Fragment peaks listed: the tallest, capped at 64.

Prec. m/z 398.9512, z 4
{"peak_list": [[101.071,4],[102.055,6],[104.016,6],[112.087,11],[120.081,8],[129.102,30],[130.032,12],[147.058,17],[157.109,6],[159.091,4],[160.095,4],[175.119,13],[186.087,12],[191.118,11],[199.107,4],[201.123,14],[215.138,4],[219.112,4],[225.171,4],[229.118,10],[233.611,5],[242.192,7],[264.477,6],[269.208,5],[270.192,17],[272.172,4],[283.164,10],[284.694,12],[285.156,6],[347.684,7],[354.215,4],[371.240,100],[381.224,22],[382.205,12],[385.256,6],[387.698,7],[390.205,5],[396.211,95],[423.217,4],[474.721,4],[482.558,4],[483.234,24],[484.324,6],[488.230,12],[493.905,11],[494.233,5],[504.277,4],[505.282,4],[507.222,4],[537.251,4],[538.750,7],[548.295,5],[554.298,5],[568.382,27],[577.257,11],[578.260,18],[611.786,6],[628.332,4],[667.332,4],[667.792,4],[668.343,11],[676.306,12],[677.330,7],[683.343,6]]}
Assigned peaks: 175.12 y1 +R, 283.16 y4(2+) +AYR, 347.68 y5(2+) +E, 396.21 y6(2+) +P, 264.48 y6(3+), 483.23 y7(2+) +C(+71.04), 611.79 y9(2+) +EQ, 676.31 y10(2+) +E, 493.91 y11(3+) +K, 628.33 b5, 157.11 y1-H2O, 548.30 y4-NH3, 677.33 y5-NH3, 387.70 y6-NH3(2+), 474.72 y7-NH3(2+), 538.75 y8-NH3(2+), 667.79 y10-NH3(2+), 101.07 Q immonium, 102.06 E immonium, 112.09 R-NH3 immonium
Putative IDs:
  LKEEQC(+71.04)PEAYRR - 0.90
Formula: C67H109N21O22S; Monoisotopic mass: 1591.7777 Da; Precursor mass error: -1.2 ppm; Bond coverage: 8 of 11; Protein's organism: Akkermansia muciniphila; Observed mass: 1591.776 Da; Order taken from the database: E4-Q5, A9-R11

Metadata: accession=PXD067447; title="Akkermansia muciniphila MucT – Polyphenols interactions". The sample material stems from Akkermansia muciniphila ATCC BAA-835. The sample: strain: MucT (ATCC BAA-835); material: cells; medium: basal medium; treatment: vehicle control; time: 12 h. Enzyme used for proteolysis: trypsin. The mass spectrometer used was Orbitrap Exploris 480, with HCD as the fragmentation method.